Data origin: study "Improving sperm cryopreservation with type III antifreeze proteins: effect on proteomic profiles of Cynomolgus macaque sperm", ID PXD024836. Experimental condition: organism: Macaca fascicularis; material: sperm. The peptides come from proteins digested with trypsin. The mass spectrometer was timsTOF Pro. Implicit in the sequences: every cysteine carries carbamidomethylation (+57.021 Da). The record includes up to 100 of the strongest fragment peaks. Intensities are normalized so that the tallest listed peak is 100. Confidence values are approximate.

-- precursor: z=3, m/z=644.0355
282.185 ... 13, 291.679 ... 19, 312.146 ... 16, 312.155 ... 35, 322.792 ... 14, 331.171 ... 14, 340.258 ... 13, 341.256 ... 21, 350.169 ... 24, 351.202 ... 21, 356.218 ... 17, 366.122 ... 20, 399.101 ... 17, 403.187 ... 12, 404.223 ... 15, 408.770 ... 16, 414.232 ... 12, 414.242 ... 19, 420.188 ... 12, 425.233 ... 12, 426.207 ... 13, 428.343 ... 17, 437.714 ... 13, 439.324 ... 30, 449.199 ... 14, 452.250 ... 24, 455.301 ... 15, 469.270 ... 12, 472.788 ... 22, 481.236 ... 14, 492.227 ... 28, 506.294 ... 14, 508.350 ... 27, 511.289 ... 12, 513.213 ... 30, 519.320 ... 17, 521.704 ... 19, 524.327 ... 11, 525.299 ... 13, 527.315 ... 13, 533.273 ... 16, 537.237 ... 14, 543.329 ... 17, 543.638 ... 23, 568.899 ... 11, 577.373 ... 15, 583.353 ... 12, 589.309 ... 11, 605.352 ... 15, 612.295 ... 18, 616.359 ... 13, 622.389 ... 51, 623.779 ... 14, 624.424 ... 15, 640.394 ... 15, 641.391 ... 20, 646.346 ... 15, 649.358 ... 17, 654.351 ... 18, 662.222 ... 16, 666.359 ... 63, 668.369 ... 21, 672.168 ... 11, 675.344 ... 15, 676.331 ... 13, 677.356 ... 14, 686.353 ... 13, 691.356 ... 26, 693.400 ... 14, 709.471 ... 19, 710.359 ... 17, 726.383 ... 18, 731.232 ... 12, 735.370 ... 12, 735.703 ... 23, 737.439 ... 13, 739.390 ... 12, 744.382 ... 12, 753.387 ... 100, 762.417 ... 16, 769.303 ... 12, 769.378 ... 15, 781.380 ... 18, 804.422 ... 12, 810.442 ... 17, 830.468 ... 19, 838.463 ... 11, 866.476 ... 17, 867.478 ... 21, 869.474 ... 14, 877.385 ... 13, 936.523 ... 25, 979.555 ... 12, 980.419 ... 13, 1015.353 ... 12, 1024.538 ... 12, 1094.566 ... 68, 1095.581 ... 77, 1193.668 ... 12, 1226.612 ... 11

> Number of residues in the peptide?
17 residues in total.

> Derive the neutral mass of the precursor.
M = (m/z − 1.00728) × 3 = 1929.085 Da.

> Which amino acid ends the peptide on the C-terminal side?
Residue: lysine (K).

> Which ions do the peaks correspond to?
y3 at 404.22, y5 at 666.36, y6 at 753.39, y7 at 866.48, y8 at 979.56, y9 at 1094.57, y10 at 1193.67, b3 at 340.26, b4 at 439.32, b6 at 640.39, b7 at 737.44, y6-H2O at 735.37, y7-NH3++ at 425.23, b5-H2O at 508.35, b6-H2O at 622.39

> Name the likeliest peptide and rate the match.
LIIVSNPVDILSYVAWK
How sure: near certain, 99%

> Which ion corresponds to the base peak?
m/z 753.387 is labelled y6, which refers to the last 6 residues (SYVAWK), charge 1+.

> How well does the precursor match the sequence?
Compared with the calculated m/z (644.0398), the error amounts to -6.7 ppm.

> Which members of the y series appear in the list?
y3, y5, y6, y7, y8, y9 and y10.